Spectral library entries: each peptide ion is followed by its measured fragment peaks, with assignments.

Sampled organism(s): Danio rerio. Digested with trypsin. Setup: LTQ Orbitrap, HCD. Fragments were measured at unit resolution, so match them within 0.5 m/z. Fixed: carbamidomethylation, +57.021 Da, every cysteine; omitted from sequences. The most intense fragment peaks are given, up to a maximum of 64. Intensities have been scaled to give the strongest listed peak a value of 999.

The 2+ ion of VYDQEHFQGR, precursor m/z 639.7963
129.10/58, 136.14/596 (immonium Y), 137.09/59, 147.19/74
175.13/102 (y1), 199.25/168, 232.28/241 (y2), 235.17/691 (a2)
244.14/85, 258.15/65, 263.09/239 (b2), 279.18/78
322.53/64, 360.20/240 (y3), 361.07/48 (y3 isotope), 373.18/43
378.18/193 (b3), 395.24/106, 433.49/62, 442.48/444
443.29/79, 451.13/131 (y7^2+ or b7-H2O^2+), 451.80/79, 469.30/52
507.30/588 (y4), 508.84/947 (y8^2+), 581.53/115, 585.35/79
590.39/999 (y9^2+), 595.45/91, 631.00/277 (p-H2O^2+), 631.79/105
644.31/690 (y5), 645.28/175 (y5 isotope), 744.33/60 (a6), 755.40/79
756.48/75, 772.38/110 (b6), 773.35/523 (y6), 774.29/111 (y6 isotope)
812.93/133, 813.98/92, 845.05/118, 845.95/139
869.51/59, 884.35/134 (y7-NH3), 901.42/359 (y7), 902.39/205
903.40/57, 919.43/82 (b7), 936.12/34, 999.38/105 (y8-NH3)
1000.56/46 (y8-NH3 isotope), 1016.41/866 (y8), 1017.37/356 (y8 isotope), 1018.39/32
1047.55/63 (b8), 1048.43/28 (b8 isotope), 1104.38/34 (b9), 1162.41/19 (y9-NH3)
1179.45/151 (y9), 1180.55/111 (y9 isotope), 1189.50/18, 1190.50/30
Certainty: confident

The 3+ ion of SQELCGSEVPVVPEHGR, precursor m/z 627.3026
129.08/249, 130.01/209, 169.01/344, 175.01/259 (y1)
183.08/208, 197.02/480, 209.10/127, 212.09/158
215.10/146 (y2-NH3), 216.17/317 (b2), 217.06/171, 232.11/164 (y2)
305.11/233, 309.01/157, 333.13/172, 345.08/267 (b3)
348.15/190, 369.12/135 (y3), 400.25/142, 414.10/251
437.77/254, 445.92/137 (y8^2+), 458.21/135 (b4), 464.08/127
520.24/165, 548.13/240, 554.18/117, 595.30/999 (y5)
596.32/394 (y5 isotope), 597.33/123, 602.52/109, 630.75/177
694.38/327 (y6), 695.56/218, 699.39/125, 758.45/79
762.35/104 (b7), 772.39/97, 775.58/112 (y7-H2O), 776.58/110
793.52/217 (y7), 848.20/170, 854.40/87, 890.40/884 (y8)
891.53/559 (y8 isotope), 892.67/185, 896.02/85, 943.42/68
949.55/124, 980.52/79, 989.54/102 (y9), 990.54/216 (b9)
991.34/68 (b9 isotope), 1001.86/50, 1009.90/51, 1018.46/73
1021.66/59, 1043.55/49, 1048.30/59, 1108.30/36
1187.59/31 (y11-H2O), 1262.77/31 (y12), 1387.84/35, 1531.86/63
Certainty: confident